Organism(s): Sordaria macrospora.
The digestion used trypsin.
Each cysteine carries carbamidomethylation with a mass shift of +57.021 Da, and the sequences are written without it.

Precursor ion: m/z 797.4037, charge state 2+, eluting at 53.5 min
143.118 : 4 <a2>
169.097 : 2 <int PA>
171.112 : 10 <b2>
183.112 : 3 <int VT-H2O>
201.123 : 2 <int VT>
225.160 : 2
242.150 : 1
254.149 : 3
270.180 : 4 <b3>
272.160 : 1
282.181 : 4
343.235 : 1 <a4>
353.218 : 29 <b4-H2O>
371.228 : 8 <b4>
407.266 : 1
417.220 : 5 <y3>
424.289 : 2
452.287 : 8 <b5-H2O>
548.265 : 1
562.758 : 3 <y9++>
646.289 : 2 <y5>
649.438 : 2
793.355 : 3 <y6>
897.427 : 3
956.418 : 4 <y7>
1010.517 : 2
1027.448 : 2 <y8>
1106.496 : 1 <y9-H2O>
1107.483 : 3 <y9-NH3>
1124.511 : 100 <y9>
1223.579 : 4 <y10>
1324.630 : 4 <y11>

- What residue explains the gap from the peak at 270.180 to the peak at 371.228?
  The residue matching the gap of 101.048 is threonine (T), residue mass 101.048.

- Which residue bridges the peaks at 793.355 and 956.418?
  Taking the difference yields 163.063, in agreement with tyrosine (Y), residue mass 163.063.

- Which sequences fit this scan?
  AVVTVPAYFNDNQR (secure)

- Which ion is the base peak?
  m/z: 1124.511 | Ion: y9 | Description: the last 9 residues (PAYFNDNQR), charge 1+

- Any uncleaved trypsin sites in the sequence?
  None present.